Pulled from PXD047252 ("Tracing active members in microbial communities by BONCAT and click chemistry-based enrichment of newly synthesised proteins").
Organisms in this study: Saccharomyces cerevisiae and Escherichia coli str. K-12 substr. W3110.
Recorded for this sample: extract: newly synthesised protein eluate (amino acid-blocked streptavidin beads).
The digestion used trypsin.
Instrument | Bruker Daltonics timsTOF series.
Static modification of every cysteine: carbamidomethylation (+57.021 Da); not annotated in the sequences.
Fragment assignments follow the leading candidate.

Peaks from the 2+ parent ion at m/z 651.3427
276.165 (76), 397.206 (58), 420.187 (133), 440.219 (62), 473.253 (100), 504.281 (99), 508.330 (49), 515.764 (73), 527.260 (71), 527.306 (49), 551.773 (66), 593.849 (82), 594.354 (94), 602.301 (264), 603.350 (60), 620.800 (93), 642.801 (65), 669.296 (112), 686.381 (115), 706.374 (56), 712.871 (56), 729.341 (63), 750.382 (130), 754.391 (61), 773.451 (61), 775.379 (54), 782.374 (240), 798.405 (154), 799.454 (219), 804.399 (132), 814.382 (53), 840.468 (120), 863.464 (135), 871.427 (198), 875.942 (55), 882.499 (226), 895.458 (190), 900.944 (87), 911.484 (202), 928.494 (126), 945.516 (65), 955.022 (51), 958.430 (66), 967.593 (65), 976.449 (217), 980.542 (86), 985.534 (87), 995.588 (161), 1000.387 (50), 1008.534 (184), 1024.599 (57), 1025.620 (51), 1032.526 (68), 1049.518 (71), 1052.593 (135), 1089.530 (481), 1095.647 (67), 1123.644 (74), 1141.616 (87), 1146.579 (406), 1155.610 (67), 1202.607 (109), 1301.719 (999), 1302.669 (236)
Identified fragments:
m/z 420.19: y4
m/z 804.40: y7
m/z 882.50: b8
m/z 958.43: y9-H2O
m/z 967.59: a9
m/z 976.45: y9
m/z 995.59: b9
m/z 1052.59: b10
m/z 1089.53: y10
m/z 1095.65: a11
m/z 1123.64: b11
m/z 1202.61: y11
Putative IDs:
1) VIIGDRVEIGAC, secure
Chemical formula: C55H96N16O18S; Monoisotopic mass: 1300.6809 Da; Bond coverage: 8 of 11; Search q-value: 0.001; Protein match: UDP-3-O-(3-hydroxymyristoyl)glucosamine N-acyltransferase (lpxD, P65323); Residues: 201-212; Species: Escherichia coli; Observed mass: 1300.671 Da